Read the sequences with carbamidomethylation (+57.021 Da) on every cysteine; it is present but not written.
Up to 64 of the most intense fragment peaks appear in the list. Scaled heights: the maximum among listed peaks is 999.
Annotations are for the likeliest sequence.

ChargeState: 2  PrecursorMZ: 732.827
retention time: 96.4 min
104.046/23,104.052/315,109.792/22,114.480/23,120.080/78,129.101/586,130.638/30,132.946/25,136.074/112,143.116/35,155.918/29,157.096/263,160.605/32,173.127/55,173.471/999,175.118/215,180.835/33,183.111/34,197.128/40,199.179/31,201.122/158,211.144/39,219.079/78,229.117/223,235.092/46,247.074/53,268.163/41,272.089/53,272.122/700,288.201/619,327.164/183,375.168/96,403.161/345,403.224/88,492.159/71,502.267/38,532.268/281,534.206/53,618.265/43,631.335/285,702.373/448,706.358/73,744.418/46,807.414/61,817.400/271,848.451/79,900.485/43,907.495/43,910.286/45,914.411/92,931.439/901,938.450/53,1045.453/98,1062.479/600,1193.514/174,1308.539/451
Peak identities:
m/z 931.439: y8
m/z 272.122: b2
m/z 288.201: y2
m/z 1062.479: y9
m/z 129.101: a1
m/z 1308.539: y11
m/z 702.373: y6
m/z 403.161: b3
m/z 104.052: Imm-M
m/z 631.335: y5
m/z 532.268: y4
m/z 817.400: y7
m/z 157.096: b1
m/z 229.117: int. VE
m/z 175.118: y1
m/z 1193.514: y10
m/z 201.122: int. VE-CO
m/z 1045.453: y9-NH3
m/z 375.168: a3
m/z 914.411: y8-NH3
m/z 403.224: y3
m/z 219.079: int. DM-CO
m/z 247.074: int. DM
m/z 534.206: b4
Call: [+43.0058]-IDMMNDAVEDLR
Conf.: 85%
PTMs: carbamylation on the N-terminus | Formula: C58H97N17O23S2 | Theoretical neutral mass: 1463.6385 Da | Explained intensity: 74% | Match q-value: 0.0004 | Observed mass: 1463.639 Da | Order taken from the database: none

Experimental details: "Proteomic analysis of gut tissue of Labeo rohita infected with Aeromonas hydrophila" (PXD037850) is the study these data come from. Sample organism: Labeo rohita. Proteomic comparison of intestine tissue of Labeo rohita (rohu) infected with Aeromonas hydrophila versus PBS-injected controls, sampled 48 hours after challenge. Label-free discovery proteomics on four pooled samples per group, with targeted SRM validation. The proteins had been digested by trypsin. Fragmentation was carried out by HCD, with Orbitrap Fusion as the instrument.